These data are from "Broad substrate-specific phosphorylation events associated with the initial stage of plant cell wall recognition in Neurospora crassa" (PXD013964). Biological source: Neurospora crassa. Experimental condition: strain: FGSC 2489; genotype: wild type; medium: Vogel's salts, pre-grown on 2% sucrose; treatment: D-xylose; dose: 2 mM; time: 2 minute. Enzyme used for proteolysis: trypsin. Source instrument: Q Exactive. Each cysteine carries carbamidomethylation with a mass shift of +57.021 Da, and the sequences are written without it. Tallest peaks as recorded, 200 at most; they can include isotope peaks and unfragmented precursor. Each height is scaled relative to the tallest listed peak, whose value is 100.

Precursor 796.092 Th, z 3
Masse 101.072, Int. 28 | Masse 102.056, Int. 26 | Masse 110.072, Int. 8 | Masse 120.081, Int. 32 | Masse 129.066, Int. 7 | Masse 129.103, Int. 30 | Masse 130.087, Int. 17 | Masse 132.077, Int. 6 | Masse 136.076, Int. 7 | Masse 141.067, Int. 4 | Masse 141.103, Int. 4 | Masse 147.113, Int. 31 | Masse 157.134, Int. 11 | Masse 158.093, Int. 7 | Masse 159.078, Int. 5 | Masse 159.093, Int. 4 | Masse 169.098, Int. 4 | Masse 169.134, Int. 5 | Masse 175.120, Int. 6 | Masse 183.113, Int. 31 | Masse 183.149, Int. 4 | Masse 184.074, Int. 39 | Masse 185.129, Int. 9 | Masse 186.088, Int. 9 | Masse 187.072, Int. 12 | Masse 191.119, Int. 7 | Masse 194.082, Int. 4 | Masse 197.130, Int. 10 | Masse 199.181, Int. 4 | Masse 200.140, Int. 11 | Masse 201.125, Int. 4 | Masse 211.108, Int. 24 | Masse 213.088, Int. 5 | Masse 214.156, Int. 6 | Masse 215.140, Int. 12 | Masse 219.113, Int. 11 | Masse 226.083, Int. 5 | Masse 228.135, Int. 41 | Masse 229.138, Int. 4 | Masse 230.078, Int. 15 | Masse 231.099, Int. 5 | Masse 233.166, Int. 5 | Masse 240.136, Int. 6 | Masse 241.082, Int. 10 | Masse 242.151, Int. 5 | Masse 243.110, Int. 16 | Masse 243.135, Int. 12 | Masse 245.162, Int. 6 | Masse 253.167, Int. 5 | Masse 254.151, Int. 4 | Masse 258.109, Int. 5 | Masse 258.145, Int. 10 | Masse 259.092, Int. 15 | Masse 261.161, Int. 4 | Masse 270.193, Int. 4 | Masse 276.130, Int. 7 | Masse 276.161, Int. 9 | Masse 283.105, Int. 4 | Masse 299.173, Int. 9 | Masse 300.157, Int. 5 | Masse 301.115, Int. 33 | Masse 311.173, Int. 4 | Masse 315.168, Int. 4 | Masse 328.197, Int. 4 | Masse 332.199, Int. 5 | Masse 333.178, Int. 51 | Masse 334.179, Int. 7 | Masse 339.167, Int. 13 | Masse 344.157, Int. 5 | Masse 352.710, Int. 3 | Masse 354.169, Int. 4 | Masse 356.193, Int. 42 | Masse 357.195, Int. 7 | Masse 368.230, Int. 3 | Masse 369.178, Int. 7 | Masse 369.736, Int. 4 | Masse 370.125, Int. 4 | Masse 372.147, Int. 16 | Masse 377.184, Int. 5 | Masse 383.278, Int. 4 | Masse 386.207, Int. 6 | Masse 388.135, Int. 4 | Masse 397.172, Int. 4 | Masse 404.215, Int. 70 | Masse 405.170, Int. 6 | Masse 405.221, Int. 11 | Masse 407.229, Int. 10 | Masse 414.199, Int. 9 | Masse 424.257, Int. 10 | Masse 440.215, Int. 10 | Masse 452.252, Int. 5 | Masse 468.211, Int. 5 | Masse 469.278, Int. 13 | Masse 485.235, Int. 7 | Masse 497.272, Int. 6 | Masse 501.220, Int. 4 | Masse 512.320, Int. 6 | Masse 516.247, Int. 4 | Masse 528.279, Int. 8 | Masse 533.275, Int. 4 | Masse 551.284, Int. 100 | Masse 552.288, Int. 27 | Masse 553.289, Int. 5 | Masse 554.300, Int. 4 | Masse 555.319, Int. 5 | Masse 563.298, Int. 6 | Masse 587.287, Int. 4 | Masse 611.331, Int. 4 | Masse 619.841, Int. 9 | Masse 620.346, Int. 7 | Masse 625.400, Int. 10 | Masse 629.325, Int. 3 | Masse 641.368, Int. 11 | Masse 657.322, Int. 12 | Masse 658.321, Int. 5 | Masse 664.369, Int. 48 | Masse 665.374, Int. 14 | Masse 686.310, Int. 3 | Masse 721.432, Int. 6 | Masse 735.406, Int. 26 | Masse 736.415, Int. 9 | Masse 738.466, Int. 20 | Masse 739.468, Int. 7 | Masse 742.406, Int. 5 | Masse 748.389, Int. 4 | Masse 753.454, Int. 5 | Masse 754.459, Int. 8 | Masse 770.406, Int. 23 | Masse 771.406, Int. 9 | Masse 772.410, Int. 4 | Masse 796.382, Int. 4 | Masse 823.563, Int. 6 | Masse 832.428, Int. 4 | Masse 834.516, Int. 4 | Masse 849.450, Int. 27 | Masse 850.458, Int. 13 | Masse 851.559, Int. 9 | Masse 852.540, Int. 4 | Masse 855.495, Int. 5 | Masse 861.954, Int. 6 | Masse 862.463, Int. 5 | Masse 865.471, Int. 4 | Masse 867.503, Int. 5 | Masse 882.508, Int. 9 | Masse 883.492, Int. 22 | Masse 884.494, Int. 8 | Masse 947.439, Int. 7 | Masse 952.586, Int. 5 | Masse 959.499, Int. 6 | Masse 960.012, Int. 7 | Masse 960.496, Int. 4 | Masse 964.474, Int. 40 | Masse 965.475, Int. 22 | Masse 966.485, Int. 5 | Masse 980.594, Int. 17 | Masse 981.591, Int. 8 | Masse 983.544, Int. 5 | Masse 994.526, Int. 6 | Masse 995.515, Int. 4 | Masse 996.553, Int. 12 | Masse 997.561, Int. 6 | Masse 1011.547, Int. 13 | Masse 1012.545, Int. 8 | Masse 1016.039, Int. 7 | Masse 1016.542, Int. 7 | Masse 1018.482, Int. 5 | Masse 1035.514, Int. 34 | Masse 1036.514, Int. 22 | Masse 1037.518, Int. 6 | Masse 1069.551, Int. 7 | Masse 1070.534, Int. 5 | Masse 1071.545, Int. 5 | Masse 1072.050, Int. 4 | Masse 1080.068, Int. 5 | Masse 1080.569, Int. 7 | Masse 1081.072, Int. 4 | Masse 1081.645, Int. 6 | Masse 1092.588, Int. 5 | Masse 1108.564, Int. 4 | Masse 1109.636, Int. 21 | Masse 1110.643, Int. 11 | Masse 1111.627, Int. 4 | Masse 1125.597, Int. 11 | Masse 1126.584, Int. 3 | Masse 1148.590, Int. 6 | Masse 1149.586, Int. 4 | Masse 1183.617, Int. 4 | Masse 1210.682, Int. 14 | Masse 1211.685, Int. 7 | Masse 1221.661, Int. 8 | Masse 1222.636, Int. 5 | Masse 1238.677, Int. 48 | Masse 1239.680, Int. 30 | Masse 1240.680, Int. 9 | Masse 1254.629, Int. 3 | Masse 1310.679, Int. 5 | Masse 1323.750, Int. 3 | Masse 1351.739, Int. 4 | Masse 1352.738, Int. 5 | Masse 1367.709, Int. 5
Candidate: LNQILRIEEELADNAIFAGEK
Confidence: near certain, 99%
Elemental formula: C105H172N28O35
Calculated monoisotopic mass: 2385.2540 Da
Explained intensity: 70%
Backbone bonds with an ion: 16 of 20
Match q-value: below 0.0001
Measured neutral mass: 2385.254 Da
Annotated peaks: 147.11 is y(1) | 333.18 is y(3) | 404.22 is y(4) | 551.28 is y(5) | 664.37 is y(6) | 735.41 is y(7) | 849.45 is y(8) | 964.47 is y(9) | 1035.51 is y(10) | 1148.59 is y(11) | 959.50 is y(17)(2+) | 1016.04 is y(18)(2+) | 1080.07 is y(19)(2+) | 228.14 is b(2) | 356.19 is b(3) | 469.28 is b(4) | 738.47 is b(6) | 369.74 is b(6)(2+) | 980.59 is b(8) | 1109.64 is b(9) | 555.32 is b(9)(2+) | 1238.68 is b(10) | 619.84 is b(10)(2+) | 861.95 is b(15)(2+) | 129.10 is y(1)-H2O | 130.09 is y(1)-NH3 | 258.15 is y(2)-H2O | 315.17 is y(3)-H2O | 386.21 is y(4)-H2O | 533.28 is y(5)-H2O | 832.43 is y(8)-NH3 | 947.44 is y(9)-NH3 | 1018.48 is y(10)-NH3 | 211.11 is b(2)-NH3 | 339.17 is b(3)-NH3 | 452.25 is b(4)-NH3 | 721.43 is b(6)-NH3 | 834.52 is b(7)-NH3 | 1221.66 is b(10)-NH3 | 611.33 is b(10)-NH3(2+) | 200.14 is a(2) | 328.20 is a(3) | 1081.65 is a(9) | 1210.68 is a(10) | 129.07 is internal AG | 157.13 is internal LA-CO | 158.09 is internal NA-CO | 159.08 is internal AD-CO | 185.13 is internal LA | 186.09 is internal NA | 187.07 is internal AD | 191.12 is internal FA-CO | 214.16 is internal QI-CO | 215.14 is internal IE-CO | 219.11 is internal FA | 230.08 is internal DN | 231.10 is internal EE-CO | 233.17 is internal IF-CO | 241.08 is internal EE-H2O | 242.15 is internal QI | 243.11 is internal NQ | 243.14 is internal IE | 258.11 is internal AGE | 259.09 is internal EE | 261.16 is internal IF | 270.19 is internal LR | 299.17 is internal NAI | 300.16 is internal LAD | 301.12 is internal ADN | 332.20 is internal AIF | 370.13 is internal EEE-H2O | 383.28 is internal ILR | 388.14 is internal EEE | 414.20 is internal LADN | 501.22 is internal IEEE | 512.32 is internal LRIE | 528.28 is internal RIEE | 101.07 is imm Q | 102.06 is imm E | 120.08 is imm F | 229.14 is b(2)+i | 334.18 is y(3)+i | 357.20 is b(3)+i | 405.22 is y(4)+i | 552.29 is y(5)+i | 553.29 is y(5)+2i | 620.35 is b(10)(2+)+i | 665.37 is y(6)+i | 736.42 is y(7)+i | 739.47 is b(6)+i | 850.46 is y(8)+i | 862.46 is b(15)(2+)+i | 965.48 is y(9)+i | 966.49 is y(9)+2i | 981.59 is b(8)+i | 1016.54 is y(18)(2+)+i | 1036.51 is y(10)+i | 1037.52 is y(10)+2i | 1080.57 is y(19)(2+)+i | 1081.07 is y(19)(2+)+2i | 1110.64 is b(9)+i | 1149.59 is y(11)+i | 1211.69 is a(10)+i | 1239.68 is b(10)+i | 1240.68 is b(10)+2i